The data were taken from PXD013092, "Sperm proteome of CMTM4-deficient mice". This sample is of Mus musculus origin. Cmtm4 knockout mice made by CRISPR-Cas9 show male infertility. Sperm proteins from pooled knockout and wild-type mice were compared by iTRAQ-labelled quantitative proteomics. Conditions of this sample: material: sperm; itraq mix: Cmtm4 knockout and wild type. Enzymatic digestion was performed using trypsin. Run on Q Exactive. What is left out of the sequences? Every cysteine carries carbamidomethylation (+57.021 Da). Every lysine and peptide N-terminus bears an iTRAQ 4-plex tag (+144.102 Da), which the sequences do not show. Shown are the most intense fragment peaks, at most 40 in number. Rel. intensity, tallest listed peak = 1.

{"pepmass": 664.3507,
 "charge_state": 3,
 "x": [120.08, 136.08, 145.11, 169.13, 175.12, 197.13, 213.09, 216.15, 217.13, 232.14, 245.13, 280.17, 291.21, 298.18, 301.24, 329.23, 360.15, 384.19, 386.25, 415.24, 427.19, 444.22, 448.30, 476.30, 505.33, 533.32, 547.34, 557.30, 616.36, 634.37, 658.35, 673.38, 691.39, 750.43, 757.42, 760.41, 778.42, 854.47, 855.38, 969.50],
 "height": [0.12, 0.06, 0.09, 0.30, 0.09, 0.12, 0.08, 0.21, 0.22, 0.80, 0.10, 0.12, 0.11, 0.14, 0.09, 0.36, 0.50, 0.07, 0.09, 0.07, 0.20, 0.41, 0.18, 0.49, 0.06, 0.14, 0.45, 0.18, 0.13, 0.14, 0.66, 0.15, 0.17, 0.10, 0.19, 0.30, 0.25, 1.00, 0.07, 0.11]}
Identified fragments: 175.12 is y1 +R, 232.14 is y2 +G, 444.22 is y4 +PD, 557.30 is y5 +L, 658.35 is y6 +T, 757.42 is y7 +V, 854.47 is y8 +P, 969.50 is y9 +D, 216.15 is b1 +A, 329.23 is b2 +I, 476.30 is b3 +F, 547.34 is b4 +A, 634.37 is b5 +S, 691.39 is b6 +G, 778.42 is b7 +S, 427.19 is y4-NH3, 616.36 is b5-H2O, 673.38 is b6-H2O, 760.41 is b7-H2O, 301.24 is a2, 448.30 is a3, 750.43 is a7, 169.13 is internal-PV-CO, 197.13 is internal-PV, 213.09 is internal-DP, 217.13 is internal-PF-CO, 245.13 is internal-PF, 280.17 is internal-PVT-H2O, 298.18 is internal-PVT, 360.15 is internal-PFD, 120.08 is F immonium, 145.11 is whole tag
Peptide candidates:
  AIFASGSPFDPVTLPDGR | confident, 99%
Elemental formula: C88[13C]3H139N22[15N]O27
Theoretical neutral mass: 1990.0282 Da
Error: +1.1 ppm
Intensity explained: 93%
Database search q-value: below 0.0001
Protein match: NADP-dependent malic enzyme (Me1, P06801)
Protein positions: 428-445
Organism: Mus musculus
Neutral mass: 1990.030 Da
Residues the ladder does not order: P8-F9, P15-D16